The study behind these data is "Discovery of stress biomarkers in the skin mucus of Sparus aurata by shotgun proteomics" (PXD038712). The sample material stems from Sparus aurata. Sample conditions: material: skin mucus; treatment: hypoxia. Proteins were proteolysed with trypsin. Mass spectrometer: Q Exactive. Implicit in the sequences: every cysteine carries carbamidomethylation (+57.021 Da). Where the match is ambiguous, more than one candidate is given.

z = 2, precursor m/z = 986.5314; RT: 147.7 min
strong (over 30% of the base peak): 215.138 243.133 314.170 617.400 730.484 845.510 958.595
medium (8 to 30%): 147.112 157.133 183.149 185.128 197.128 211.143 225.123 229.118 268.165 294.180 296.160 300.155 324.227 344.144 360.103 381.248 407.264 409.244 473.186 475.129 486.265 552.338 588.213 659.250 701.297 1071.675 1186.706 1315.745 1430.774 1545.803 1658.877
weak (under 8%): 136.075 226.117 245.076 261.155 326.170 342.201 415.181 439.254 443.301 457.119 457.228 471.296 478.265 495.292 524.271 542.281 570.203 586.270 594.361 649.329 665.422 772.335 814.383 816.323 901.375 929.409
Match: ELALDDEDIIDLPILFK (prob. 0.99)
Monoisotopic mass: 1971.0452 Da
Error: +1.5 ppm
Intensity explained: 80%
Bond coverage: 14 of 16
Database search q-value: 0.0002
Protein match: protein-arginine deiminase (PADI1, A0A671YIK1)
Location: 584-600
Taxon: Sparus aurata
Order not shown by the fragments: E1-L2, P13-I14
Marked peaks: [(147.112, "y1"), (157.133, "internal LA-CO"), (183.149, "internal LP-CO"), (185.128, "internal LA"), (211.143, "internal LP"), (215.138, "a2"), (225.123, "b2-H2O"), (229.118, "internal LD"), (243.133, "b2"), (245.076, "internal DE"), (294.180, "y2"), (296.160, "b3-H2O"), (300.155, "internal ALD"), (314.170, "b3"), (324.227, "internal LPI"), (326.170, "internal DLP"), (342.201, "internal DII"), (344.144, "internal LDD"), (360.103, "internal DDE"), (407.264, "y3"), (409.244, "b4-H2O"), (415.181, "internal ALDD"), (439.254, "internal IDLP"), (457.228, "internal DIID"), (471.296, "internal PILF"), (473.186, "internal LDDE"), (475.129, "internal DDED"), (524.271, "b5-H2O"), (542.281, "b5"), (617.400, "y5"), (730.484, "y6"), (845.510, "y7"), (901.375, "b8"), (958.595, "y8"), (1071.675, "y9"), (1186.706, "y10"), (1315.745, "y11"), (1430.774, "y12"), (1545.803, "y13"), (1658.877, "y14")]
Looks chimeric with: NPLGLVPTLETTAGEVIYESPITCDYLDEVYPQNK, 4+, precursor 985.49. Ions: y2 261.155, y4 486.265, b5 495.292, b6 594.361, y5 649.329